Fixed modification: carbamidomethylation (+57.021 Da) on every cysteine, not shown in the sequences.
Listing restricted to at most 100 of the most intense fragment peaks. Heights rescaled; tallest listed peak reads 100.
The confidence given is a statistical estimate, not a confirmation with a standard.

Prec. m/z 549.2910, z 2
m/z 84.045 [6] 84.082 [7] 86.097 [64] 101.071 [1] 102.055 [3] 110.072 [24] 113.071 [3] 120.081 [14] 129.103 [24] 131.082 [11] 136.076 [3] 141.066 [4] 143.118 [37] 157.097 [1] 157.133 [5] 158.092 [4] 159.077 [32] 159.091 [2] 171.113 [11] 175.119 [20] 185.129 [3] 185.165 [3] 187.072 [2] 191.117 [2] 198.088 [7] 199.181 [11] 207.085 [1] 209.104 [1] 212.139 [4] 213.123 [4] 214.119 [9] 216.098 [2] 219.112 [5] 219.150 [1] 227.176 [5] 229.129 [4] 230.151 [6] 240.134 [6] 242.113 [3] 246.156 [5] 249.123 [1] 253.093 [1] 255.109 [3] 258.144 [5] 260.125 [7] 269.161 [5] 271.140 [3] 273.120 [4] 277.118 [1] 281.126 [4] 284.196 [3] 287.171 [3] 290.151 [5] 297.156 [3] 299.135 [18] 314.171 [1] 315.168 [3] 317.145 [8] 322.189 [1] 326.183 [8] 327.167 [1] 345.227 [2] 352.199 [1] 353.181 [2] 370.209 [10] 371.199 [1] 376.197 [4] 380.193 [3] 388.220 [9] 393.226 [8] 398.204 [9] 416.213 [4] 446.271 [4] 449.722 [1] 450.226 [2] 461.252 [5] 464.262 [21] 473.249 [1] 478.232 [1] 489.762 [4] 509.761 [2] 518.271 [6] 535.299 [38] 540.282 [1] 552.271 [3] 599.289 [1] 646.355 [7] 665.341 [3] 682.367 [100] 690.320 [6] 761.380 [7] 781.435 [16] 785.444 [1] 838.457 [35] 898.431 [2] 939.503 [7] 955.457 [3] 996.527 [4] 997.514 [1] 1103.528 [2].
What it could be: {"TGTGVFAAFAR": "secure"}
Formula: C50H76N14O14
Mass error: +0.8 ppm
Intensity explained: 59%
Bonds covered: 10 of 10
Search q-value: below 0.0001
Source protein: Peptidase (FRAAL6598, Q0RBG5)
Location: 166-176
Organism: Frankia alni
Neutral mass: 1096.567 Da
Residues whose order the peaks leave open: none
Fragment annotation: {"Imm-F": 120.081, "GV-CO internal": 129.103, "a2": 131.082, "b2-H2O": 141.066, "GV internal": 157.097, "y1-NH3": 158.092, "b2": 159.077, "y1": 175.119, "FA-CO internal": 191.117, "GTG-H2O internal": 198.088, "GTG internal": 216.098, "FA internal": 219.112, "y2-NH3": 229.129, "TGV-H2O internal": 240.134, "b3-H2O": 242.113, "y2": 246.156, "TGV internal": 258.144, "b3": 260.125, "FAA internal": 290.151, "b4-H2O": 299.135, "GTGV internal": 315.168, "b4": 317.145, "y3-NH3": 376.197, "a5": 388.220, "y3": 393.226, "b5-H2O": 398.204, "b5": 416.213, "y9-H2O++": 461.252, "y4": 464.262, "y10-H2O++": 489.762, "y5-NH3": 518.271, "y5": 535.299, "p-H2O++": 540.282, "y6-NH3": 665.341, "y6": 682.367, "y7": 781.435, "y8": 838.457, "y9": 939.503, "y10": 996.527}

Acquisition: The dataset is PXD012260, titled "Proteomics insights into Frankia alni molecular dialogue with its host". The origin of the sample is Frankia alni ACN14a. Sample conditions: strain: ACN14a. Peptides were generated by digestion with trypsin. The data come from Q Exactive.